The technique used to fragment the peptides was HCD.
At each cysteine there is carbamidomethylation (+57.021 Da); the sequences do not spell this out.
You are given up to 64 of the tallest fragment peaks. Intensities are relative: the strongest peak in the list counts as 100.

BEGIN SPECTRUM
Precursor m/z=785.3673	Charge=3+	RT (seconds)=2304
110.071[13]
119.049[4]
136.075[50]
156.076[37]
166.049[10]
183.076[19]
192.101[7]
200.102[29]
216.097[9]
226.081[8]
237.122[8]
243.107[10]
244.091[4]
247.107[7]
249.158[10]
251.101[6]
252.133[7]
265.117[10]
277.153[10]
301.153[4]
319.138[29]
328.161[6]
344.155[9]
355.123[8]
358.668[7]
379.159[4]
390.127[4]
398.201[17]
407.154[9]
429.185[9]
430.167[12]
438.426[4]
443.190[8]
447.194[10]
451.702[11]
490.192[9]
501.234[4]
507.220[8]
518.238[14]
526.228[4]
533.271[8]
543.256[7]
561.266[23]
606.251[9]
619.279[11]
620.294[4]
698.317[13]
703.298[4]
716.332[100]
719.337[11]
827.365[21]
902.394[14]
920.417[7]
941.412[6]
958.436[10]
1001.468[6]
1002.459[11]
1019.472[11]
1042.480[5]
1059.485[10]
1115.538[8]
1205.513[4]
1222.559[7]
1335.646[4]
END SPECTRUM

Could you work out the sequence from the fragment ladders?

A neutral mass of 2353.080 Da follows from the precursor at m/z 785.3673 with charge 3+.

Starting from water plus a proton (19.018), the y series reads from the C-terminus:
y1 156.076: +137.058 = H
y2 319.138: +163.062 = Y
y3 447.194: +128.056 = Q
y4 518.238: +71.044 = A
y5 619.279: +101.041 = T
y6 716.332: +97.053 = P
y8 958.436: +242.104 = perhaps N + Q (order unknown)
y9 1059.485: +101.049 = T
y10 1222.559: +163.074 = Y
y11 1335.646: +113.087 = L/I
The gap from the last y ion to the whole peptide (MH+) is 1018.44, which corresponds to an unassigned stretch

b series, reading in from the N-terminus, initial value a proton (1.007):
b2 200.102: +199.095 = perhaps A + Q (order unknown)
b3 328.161: +128.059 = Q
b4 443.190: +115.029 = D
b5 606.251: +163.061 = Y
b6 719.337: +113.086 = L/I
b8 920.417: +201.080 = perhaps N + S (order unknown)
b9 1019.472: +99.055 = V

Together the steps give {199.095}QDYL{201.080}VLYT{242.104}PTAQYH, with each open stretch written as its mass. I and L are not distinguished.

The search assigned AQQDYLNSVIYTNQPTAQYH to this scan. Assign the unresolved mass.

AQ weighs 199.096, for the gap of 199.095.
NS weighs 201.075, for the gap of 201.080.
NQ weighs 242.102, for the gap of 242.104.
The peptide's calculated mass is 2353.097 Da.

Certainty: secure
Peak identities: Imm-H = 110.071 | Imm-Y = 136.075 | y1 = 156.076 | b2-NH3 = 183.076 | b2 = 200.102 | internal-TN = 216.097 | internal-YT-CO = 237.122 | internal-NQ = 243.107 | internal-QD = 244.091 | internal-YT-H2O = 247.107 | internal-YL-CO = 249.158 | internal-YT = 265.117 | internal-YL = 277.153 | internal-NSV = 301.153 | y2 = 319.138 | b3 = 328.161 | internal-TNQ = 344.155 | y6(2+) = 358.668 | internal-YTN = 379.159 | internal-QPTA = 398.201 | internal-QDY = 407.154 | y3-H2O = 429.185 | y3-NH3 = 430.167 | b4 = 443.190 | y3 = 447.194 | internal-YTNQ = 507.220 | y4 = 518.238 | internal-PTAQY = 561.266 | b5 = 606.251 | y5 = 619.279 | y6-H2O = 698.317 | y6 = 716.332 | b6 = 719.337 | y7-NH3 = 827.365 | b8-H2O = 902.394 | b8 = 920.417 | y8-NH3 = 941.412 | y8 = 958.436 | b9-H2O = 1001.468 | b9-NH3 = 1002.459 | b9 = 1019.472 | y9 = 1059.485 | b10-NH3 = 1115.538 | y10-NH3 = 1205.513 | y10 = 1222.559 | y11 = 1335.646